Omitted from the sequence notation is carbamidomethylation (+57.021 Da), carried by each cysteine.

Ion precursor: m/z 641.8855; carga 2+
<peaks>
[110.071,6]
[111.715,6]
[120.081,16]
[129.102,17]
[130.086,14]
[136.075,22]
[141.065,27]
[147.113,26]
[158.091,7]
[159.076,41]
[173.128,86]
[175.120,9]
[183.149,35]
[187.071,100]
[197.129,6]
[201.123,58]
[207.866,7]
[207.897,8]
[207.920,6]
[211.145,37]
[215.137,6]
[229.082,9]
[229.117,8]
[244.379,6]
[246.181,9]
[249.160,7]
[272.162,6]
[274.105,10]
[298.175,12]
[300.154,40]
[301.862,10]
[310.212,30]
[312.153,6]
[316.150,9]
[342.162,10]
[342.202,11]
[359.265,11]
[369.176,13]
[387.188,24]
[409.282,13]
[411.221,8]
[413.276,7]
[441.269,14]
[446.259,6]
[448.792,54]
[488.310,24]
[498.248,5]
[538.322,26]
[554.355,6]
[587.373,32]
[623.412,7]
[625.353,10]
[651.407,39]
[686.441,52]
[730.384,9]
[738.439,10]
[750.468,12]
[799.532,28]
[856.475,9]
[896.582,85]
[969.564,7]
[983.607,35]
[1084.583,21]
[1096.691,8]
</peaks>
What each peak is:
- y1, 147.113
- y2, 246.181
- y3, 359.265
- y4, 488.310
- y5, 587.373
- y6, 686.441
- y7, 799.532
- y8, 896.582
- y8++, 448.792
- y9, 983.607
- y10, 1096.691
- b2, 187.071
- b3, 300.154
- b4, 387.188
- y1-H2O, 129.102
- y1-NH3, 130.086
- b4-H2O, 369.176
- a2, 159.076
- a3, 272.162
- int. LS-CO, 173.128
- int. PL-CO, 183.149
- int. LS, 201.123
- int. PL, 211.145
- int. VE, 229.117
- int. LSP, 298.175
- int. PLV, 310.212
- int. VEL, 342.202
- int. PLVV, 409.282
- int. LVVE, 441.269
- int. PLVVE, 538.322
- int. PLVVEL, 651.407
Interpretation: GELSPLVVELVK (confident)
Mods: none; Elemental formula: C59H103N13O18; Bond coverage: 10 of 11; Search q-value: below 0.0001

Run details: The sample was digested using trypsin. Instrument: Q Exactive; fragmentation: HCD.